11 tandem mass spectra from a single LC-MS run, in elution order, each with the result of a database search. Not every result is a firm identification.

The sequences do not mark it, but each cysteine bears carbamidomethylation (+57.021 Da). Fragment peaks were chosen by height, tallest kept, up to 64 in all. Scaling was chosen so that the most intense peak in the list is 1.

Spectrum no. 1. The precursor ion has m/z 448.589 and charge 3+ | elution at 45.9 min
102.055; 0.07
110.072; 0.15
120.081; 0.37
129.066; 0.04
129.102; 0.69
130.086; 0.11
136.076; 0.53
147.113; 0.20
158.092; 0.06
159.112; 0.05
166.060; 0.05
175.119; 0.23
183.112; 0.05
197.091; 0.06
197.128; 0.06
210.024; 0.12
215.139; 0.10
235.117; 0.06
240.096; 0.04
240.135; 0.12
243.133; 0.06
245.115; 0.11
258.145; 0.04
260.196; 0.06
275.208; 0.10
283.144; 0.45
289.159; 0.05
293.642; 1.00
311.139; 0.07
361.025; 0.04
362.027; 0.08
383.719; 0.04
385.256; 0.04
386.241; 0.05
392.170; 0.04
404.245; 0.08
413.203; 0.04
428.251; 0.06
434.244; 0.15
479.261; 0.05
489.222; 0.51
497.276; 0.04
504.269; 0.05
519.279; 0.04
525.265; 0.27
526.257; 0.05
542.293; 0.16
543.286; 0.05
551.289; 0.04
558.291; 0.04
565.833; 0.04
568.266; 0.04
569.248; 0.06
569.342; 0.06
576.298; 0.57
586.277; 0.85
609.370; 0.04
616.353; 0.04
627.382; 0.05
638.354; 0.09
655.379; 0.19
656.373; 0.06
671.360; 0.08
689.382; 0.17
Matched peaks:
- 147.113: y1
- 275.208: y2
- 519.279: y4
- 576.298: y5
- 689.382: y6
- 428.251: b4
- 542.293: b5
- 655.379: b6
- 129.102: y1-H2O
- 130.086: y1-NH3
- 386.241: y3-H2O
- 558.291: y5-H2O
- 183.112: b2-NH3
- 525.265: b5-NH3
- 638.354: b6-NH3
- 627.382: a6
- 102.055: immonium E
Proposed peptides:
1. KAT[+27.9949]VNLLGDEKK (0.80)
2. something unlisted (0.20)

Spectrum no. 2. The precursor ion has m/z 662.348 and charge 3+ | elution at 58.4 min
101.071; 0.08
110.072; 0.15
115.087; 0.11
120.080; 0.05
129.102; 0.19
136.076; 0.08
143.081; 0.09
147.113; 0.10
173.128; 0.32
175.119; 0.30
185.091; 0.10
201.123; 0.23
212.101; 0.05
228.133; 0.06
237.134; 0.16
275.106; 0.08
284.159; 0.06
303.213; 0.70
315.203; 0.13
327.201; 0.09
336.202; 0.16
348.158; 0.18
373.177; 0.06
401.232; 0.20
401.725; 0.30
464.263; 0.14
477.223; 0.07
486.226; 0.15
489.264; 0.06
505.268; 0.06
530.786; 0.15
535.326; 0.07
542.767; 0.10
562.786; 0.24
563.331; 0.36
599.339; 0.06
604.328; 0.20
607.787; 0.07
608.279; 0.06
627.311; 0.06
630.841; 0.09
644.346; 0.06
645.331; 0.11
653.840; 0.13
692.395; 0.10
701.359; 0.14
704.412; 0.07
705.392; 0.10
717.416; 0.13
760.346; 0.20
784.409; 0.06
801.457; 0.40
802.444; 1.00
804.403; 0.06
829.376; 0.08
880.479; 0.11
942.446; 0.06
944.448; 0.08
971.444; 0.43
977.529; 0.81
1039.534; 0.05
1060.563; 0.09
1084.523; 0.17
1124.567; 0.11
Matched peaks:
- 175.119: y1
- 303.213: y2
- 505.268: y4
- 705.392: y6
- 802.444: y7
- 401.725: y7^2+
- 143.081: b2
- 760.346: b8
- 971.444: b10
- 486.226: b10^2+
- 1084.523: b11
- 542.767: b11^2+
- 784.409: b16^2+
- 212.101: b3-H2O
- 627.311: b7-H2O
- 477.223: b10-H2O^2+
- 115.087: a2
- 284.159: internal VPS
- 327.201: internal NLV
Proposed peptides:
1. AASGTKEDPNLVPSISN[+0.9840]KR (0.98)
Stretches of unproven order: S3-D8, P9-N10, S14-I15

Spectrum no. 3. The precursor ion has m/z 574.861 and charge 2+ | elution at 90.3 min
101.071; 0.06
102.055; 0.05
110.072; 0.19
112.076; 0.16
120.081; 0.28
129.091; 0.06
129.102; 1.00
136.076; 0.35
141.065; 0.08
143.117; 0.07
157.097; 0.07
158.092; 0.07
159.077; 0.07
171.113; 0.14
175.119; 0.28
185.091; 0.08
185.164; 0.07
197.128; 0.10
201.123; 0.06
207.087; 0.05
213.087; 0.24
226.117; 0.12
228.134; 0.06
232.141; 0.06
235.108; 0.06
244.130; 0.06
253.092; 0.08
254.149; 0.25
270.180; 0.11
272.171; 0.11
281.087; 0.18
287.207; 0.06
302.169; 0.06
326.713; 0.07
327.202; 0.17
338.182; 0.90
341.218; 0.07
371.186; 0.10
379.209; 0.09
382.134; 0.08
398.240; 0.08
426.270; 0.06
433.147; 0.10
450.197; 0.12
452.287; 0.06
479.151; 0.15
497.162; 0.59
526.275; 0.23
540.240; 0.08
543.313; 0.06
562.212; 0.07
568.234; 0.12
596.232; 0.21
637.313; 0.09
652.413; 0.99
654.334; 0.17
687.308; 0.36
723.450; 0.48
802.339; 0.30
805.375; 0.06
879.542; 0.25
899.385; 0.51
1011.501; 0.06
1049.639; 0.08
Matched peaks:
- 175.119: y1
- 272.171: y2
- 652.413: y6
- 326.713: y6^2+
- 723.450: y7
- 879.542: y8
- 1049.639: y10
- 157.097: b2
- 270.180: b3
- 426.270: b4
- 158.092: y1-NH3
- 129.102: a2
- 226.117: internal APG
- 327.202: internal GLK[+27.9949]
- 341.218: internal LK[+27.9949]A
- 398.240: internal GLK[+27.9949]A
Proposed peptides:
1. VGLK[+27.9949]APGIIPR (0.90)
Stretches of unproven order: P6-I9

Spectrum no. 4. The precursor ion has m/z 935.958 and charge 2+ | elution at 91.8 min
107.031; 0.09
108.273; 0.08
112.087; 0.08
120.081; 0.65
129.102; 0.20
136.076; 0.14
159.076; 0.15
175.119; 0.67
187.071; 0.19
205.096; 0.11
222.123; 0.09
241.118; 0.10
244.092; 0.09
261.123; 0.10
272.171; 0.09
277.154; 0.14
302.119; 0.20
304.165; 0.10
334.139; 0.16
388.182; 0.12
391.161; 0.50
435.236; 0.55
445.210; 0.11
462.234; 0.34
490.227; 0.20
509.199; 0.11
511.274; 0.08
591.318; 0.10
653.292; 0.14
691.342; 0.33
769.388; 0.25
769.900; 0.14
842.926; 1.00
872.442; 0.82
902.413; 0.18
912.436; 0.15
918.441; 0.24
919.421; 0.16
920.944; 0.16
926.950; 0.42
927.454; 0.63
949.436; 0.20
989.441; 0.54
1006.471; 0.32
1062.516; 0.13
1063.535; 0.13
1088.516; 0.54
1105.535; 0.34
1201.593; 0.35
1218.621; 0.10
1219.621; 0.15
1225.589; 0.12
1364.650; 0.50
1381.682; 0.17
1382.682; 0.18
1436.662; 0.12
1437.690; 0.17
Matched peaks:
- 175.119: y1
- 435.236: y3
- 1006.471: y9
- 1105.535: y10
- 1218.621: y11
- 1381.682: y12
- 691.342: y12^2+
- 769.388: y14^2+
- 842.926: y15^2+
- 187.071: b2
- 334.139: b3
- 391.161: b4
- 490.227: b5
- 653.292: b6
- 1436.662: b14
- 902.413: y8-NH3
- 989.441: y9-NH3
- 1088.516: y10-NH3
- 1201.593: y11-NH3
- 1364.650: y12-NH3
- 159.076: a2
- 462.234: a5
- 926.950: p-H2O^2+
- 205.096: internal FG
- 261.123: internal PY
- 277.154: internal YL
- 304.165: internal FGV
- 112.087: immonium R-NH3
- 120.081: immonium F
- 136.076: immonium Y
- 927.454: p-H2O^2+ M+1
- 1219.621: y11 M+1
- 1382.682: y12 M+1
Proposed peptides:
1. GEFGVYLVSDGS[-18.0106]SRPYR (0.40)
2. GEFGVYLVSDGSS[-18.0106]RPYR (0.40)
3. GEFGVYLVSD[-18.0106]GSSRPYR (0.10)
4. something unlisted (0.10)
The fragments leave the site open.

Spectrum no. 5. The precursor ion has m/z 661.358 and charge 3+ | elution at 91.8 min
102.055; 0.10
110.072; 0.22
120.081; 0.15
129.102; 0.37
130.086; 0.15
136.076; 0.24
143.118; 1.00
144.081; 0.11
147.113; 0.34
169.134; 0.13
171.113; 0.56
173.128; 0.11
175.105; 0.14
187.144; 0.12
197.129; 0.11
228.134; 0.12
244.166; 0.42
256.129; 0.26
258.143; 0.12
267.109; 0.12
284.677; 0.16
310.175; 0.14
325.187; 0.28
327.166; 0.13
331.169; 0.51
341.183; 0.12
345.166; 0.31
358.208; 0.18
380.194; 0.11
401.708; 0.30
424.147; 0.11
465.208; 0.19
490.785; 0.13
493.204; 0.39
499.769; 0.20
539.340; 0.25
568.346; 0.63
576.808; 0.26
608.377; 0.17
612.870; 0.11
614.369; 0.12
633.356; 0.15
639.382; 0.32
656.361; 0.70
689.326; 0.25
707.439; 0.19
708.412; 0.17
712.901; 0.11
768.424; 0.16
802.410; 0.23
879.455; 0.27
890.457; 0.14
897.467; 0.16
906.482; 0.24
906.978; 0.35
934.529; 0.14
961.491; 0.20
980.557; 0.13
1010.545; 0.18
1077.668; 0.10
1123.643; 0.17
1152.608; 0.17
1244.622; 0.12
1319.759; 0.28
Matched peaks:
- 147.113: y1
- 244.166: y2
- 358.208: y3
- 568.346: y5
- 284.677: y5^2+
- 639.382: y6
- 768.424: y7
- 897.467: y8
- 1010.545: y9
- 1123.643: y10
- 1319.759: y12
- 906.482: y16^2+
- 171.113: b2
- 129.102: y1-H2O
- 130.086: y1-NH3
- 341.183: y3-NH3
- 879.455: y8-H2O
- 143.118: a2
- 325.187: internal PLN
- 493.204: internal PEEH
- 689.326: internal PEEHPV
- 102.055: immonium E
- 110.072: immonium H
- 906.978: y16^2+ M+1
Proposed peptides:
1. VAPEEHPVLLT[+27.9949]EAPLNPK (0.90)
Stretches of unproven order: V1-A2, P3-H6, P7-V8, P14-L15

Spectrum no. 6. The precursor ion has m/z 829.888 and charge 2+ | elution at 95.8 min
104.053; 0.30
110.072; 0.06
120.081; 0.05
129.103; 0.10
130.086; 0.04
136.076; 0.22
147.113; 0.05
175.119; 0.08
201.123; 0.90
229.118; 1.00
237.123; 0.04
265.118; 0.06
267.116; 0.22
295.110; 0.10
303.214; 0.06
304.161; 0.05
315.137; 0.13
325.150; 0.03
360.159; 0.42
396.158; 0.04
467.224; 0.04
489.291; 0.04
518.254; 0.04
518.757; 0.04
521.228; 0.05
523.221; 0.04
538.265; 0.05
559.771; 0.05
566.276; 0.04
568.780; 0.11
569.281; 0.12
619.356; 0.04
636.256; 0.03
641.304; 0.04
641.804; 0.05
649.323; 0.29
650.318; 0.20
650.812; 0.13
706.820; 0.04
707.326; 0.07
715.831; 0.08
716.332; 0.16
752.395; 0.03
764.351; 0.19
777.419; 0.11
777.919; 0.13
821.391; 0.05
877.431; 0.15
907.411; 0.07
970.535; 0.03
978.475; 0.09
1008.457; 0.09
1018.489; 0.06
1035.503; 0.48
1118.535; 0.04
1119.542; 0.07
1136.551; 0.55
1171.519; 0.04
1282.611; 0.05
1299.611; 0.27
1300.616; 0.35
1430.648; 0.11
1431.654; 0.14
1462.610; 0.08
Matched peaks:
- 147.113: y1
- 303.214: y2
- 489.291: y3
- 649.323: y4
- 764.351: y5
- 877.431: y6
- 978.475: y7
- 1035.503: y8
- 518.254: y8^2+
- 1136.551: y9
- 568.780: y9^2+
- 1299.611: y10
- 1430.648: y11
- 715.831: y11^2+
- 229.118: b2
- 360.159: b3
- 523.221: b4
- 129.103: y1-H2O
- 130.086: y1-NH3
- 1118.535: y9-H2O
- 559.771: y9-H2O^2+
- 641.304: y10-H2O^2+
- 706.820: y11-H2O^2+
- 201.123: a2
- 237.123: internal YT-CO
- 265.118: internal YT
- 267.116: internal MY-CO
- 295.110: internal MY
- 396.158: internal MYT
- 104.053: immonium M
- 136.076: immonium Y
- 518.757: y8^2+ M+1
- 569.281: y9^2+ M+1
- 641.804: y10-H2O^2+ M+1
- 1300.616: y10 M+1
- 1431.654: y11 M+1
Proposed peptides:
1. DIMYTGTLDCWRK (0.99)
Stretches of unproven order: D1-I2

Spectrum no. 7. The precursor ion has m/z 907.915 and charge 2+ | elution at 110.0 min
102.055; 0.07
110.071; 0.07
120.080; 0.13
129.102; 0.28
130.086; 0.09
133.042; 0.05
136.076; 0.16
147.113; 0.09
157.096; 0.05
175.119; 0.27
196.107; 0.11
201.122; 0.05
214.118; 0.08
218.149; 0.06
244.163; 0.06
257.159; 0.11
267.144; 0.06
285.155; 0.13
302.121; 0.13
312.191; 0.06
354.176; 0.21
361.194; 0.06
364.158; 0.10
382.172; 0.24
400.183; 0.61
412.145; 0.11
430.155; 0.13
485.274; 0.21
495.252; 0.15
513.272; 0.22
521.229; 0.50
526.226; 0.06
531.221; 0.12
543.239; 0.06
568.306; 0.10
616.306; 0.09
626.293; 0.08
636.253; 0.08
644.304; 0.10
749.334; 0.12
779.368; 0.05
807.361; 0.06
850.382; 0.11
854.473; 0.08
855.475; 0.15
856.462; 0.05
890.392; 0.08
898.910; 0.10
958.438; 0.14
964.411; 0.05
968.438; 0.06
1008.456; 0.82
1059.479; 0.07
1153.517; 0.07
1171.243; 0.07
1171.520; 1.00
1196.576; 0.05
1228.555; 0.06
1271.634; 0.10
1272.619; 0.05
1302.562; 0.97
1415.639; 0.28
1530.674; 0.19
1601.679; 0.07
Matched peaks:
- 175.119: y1
- 361.194: y2
- 521.229: y3
- 636.253: y4
- 749.334: y5
- 850.382: y6
- 1008.456: y8
- 1171.520: y9
- 1302.562: y10
- 1415.639: y11
- 1530.674: y12
- 1601.679: y13
- 157.096: b1
- 214.118: b2
- 285.155: b3
- 400.183: b4
- 513.272: b5
- 644.304: b6
- 807.361: b7
- 1153.517: y9-H2O
- 196.107: b2-H2O
- 267.144: b3-H2O
- 382.172: b4-H2O
- 495.252: b5-H2O
- 626.293: b6-H2O
- 890.392: b8-H2O
- 129.102: a1
- 257.159: a3
- 616.306: a6
- 779.368: a7
- 898.910: p-H2O^2+
- 133.042: immonium C(cam)
- 136.076: immonium Y
Proposed peptides:
1. [+27.9949]-KGADIMYTGTLDCWR (0.90)
Stretches of unproven order: T8-G9

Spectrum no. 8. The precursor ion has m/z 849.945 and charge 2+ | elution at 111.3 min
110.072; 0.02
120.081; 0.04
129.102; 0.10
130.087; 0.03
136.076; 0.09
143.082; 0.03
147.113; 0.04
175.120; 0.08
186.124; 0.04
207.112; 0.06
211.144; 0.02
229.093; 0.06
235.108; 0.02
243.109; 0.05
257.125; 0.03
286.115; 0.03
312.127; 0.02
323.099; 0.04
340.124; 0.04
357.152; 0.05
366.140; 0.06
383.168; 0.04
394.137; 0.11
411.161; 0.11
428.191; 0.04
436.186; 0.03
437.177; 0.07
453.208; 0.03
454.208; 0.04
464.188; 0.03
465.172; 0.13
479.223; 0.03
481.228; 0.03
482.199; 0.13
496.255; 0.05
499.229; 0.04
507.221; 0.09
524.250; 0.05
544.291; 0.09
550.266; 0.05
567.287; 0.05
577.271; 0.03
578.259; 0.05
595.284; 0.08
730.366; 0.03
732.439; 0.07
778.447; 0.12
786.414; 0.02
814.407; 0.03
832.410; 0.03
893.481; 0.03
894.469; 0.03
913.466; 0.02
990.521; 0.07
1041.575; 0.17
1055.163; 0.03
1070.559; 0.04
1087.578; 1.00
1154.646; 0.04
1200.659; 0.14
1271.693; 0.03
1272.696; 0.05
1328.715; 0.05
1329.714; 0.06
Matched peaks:
- 175.120: y1
- 778.447: y6
- 893.481: y7
- 990.521: y8
- 1087.578: y9
- 544.291: y9^2+
- 1200.659: y10
- 1271.693: y11
- 1328.715: y12
- 143.082: b2
- 257.125: b3
- 428.191: b5
- 499.229: b6
- 1070.559: y9-NH3
- 411.161: b5-NH3
- 482.199: b6-NH3
- 595.284: b7-NH3
- 211.144: internal LP
- 229.093: internal NN
- 243.109: internal NGA
- 286.115: internal NNG
- 357.152: internal ANNG
- 136.076: immonium Y
- 1272.696: y11 M+1
- 1329.714: y12 M+1
Proposed peptides:
1. AANNGALPPDLS[+27.9949]YIVR (0.85)
2. something unlisted (0.15)
Stretches of unproven order: L11-V15

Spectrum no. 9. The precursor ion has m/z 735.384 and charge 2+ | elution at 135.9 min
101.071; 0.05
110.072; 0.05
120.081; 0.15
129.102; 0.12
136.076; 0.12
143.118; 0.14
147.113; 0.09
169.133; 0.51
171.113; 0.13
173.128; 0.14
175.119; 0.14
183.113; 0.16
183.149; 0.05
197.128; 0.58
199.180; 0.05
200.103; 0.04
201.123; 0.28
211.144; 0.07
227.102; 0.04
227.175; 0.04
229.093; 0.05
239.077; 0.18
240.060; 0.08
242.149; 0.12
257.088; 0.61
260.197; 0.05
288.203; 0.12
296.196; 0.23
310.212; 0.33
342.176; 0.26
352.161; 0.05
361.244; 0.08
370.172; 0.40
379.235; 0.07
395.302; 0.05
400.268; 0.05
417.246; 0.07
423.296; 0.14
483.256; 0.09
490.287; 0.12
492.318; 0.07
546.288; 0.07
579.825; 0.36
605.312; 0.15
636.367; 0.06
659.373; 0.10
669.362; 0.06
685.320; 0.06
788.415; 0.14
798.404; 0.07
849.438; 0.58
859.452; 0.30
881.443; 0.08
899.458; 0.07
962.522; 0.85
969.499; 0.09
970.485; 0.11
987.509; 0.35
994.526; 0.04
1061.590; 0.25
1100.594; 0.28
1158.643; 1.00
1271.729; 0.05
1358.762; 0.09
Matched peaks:
- 175.119: y1
- 288.203: y2
- 417.246: y3
- 546.288: y4
- 659.373: y5
- 788.415: y6
- 859.452: y7
- 987.509: y8
- 1100.594: y9
- 257.088: b2
- 370.172: b3
- 483.256: b4
- 969.499: y8-H2O
- 970.485: y8-NH3
- 239.077: b2-H2O
- 240.060: b2-NH3
- 352.161: b3-H2O
- 229.093: a2
- 342.176: a3
- 101.071: immonium Q
Proposed peptides:
1. [+27.9949]-NNLLQAELEELR (0.80)
2. something unlisted (0.20)

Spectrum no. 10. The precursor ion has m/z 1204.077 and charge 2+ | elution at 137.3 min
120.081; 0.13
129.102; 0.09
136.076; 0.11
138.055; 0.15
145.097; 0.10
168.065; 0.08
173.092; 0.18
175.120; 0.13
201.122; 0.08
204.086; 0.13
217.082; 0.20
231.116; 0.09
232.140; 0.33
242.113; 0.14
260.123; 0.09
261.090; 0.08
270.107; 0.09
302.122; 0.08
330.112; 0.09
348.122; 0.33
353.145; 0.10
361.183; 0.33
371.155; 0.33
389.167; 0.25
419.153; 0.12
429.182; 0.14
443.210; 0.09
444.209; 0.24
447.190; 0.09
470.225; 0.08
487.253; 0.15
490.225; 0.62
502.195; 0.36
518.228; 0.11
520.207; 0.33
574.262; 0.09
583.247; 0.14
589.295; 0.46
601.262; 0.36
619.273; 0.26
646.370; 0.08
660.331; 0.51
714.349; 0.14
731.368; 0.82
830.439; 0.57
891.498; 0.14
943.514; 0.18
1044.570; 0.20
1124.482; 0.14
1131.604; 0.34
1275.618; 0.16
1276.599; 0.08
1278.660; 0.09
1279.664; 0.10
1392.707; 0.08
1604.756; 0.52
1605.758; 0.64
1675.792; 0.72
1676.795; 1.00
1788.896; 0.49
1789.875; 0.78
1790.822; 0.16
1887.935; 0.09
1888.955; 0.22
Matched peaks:
- 175.120: y1
- 232.140: y2
- 361.183: y3
- 490.225: y4
- 589.295: y5
- 660.331: y6
- 731.368: y7
- 830.439: y8
- 943.514: y9
- 1044.570: y10
- 1131.604: y11
- 1278.660: y12
- 1392.707: y13
- 1604.756: y15
- 1675.792: y16
- 1887.935: y18
- 173.092: b2
- 260.123: b3
- 389.167: b4
- 520.207: b5
- 619.273: b6
- 1676.795: b16
- 242.113: b3-H2O
- 371.155: b4-H2O
- 502.195: b5-H2O
- 601.262: b6-H2O
- 714.349: b7-H2O
- 145.097: a2
- 217.082: internal SE
- 231.116: internal MV
- 261.090: internal EM
- 330.112: internal SEM-H2O
- 348.122: internal SEM
- 447.190: internal SEMV
- 120.081: immonium F
- 1279.664: y12 M+1
- 1605.758: y15 M+1
Proposed peptides:
1. TASEMVLADD[-18.0106]NFSTIVAAVEEGR (0.45)
2. TASEMVLAD[-18.0106]DNFSTIVAAVEEGR (0.45)
The fragments leave the site open.

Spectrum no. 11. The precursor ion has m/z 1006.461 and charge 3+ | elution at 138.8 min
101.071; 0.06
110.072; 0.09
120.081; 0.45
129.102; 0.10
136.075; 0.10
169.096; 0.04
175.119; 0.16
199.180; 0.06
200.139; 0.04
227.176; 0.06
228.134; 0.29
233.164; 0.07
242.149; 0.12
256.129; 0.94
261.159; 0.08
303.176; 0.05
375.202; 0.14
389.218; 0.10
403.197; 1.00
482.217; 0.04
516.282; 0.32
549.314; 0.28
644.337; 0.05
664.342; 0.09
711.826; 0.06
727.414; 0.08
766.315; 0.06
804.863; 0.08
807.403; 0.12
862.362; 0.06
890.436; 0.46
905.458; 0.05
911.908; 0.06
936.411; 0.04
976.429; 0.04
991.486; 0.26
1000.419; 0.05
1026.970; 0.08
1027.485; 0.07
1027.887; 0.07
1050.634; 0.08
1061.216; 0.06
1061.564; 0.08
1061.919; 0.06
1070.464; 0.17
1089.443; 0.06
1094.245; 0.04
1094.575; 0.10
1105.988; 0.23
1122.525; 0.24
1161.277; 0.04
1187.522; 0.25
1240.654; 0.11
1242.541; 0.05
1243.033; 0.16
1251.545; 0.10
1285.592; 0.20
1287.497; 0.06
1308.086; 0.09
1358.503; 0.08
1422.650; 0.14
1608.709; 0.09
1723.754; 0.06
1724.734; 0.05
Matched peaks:
- 175.119: y1
- 303.176: y2
- 549.314: y4
- 664.342: y5
- 890.436: y7
- 991.486: y8
- 1122.525: y9
- 1285.592: y10
- 1422.650: y11
- 711.826: y11^2+
- 1608.709: y13
- 804.863: y13^2+
- 1723.754: y14
- 862.362: y14^2+
- 911.908: y15^2+
- 976.429: y16^2+
- 1070.464: y18^2+
- 1105.988: y19^2+
- 1187.522: y20^2+
- 1251.545: y21^2+
- 1308.086: y22^2+
- 256.129: b2
- 403.197: b3
- 516.282: b4
- 644.337: b5
- 807.403: b6
- 1242.541: y21-H2O^2+
- 1243.033: y21-NH3^2+
- 228.134: a2
- 375.202: a3
- 233.164: internal IF-CO
- 242.149: internal LQ
- 261.159: internal IF
- 389.218: internal FLQ
- 101.071: immonium Q
- 110.072: immonium H
- 120.081: immonium F
- 136.075: immonium Y
Proposed peptides:
1. [+27.9949]-NIFLQYASTEVDGEHYMTPEDFVQR (0.90)
Stretches of unproven order: N1-I2, S8-T9, G13-E14, P19-E20, F22-V23

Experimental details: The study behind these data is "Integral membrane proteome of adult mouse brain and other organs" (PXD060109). Organism: Mus musculus. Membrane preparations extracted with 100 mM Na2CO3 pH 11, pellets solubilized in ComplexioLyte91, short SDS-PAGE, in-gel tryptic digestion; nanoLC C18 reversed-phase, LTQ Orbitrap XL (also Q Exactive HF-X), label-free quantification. Experimental condition: genotype: wild type; material: heart; extract: integral membrane fraction (carbonate-extracted); time: adult. For digestion, trypsin was used.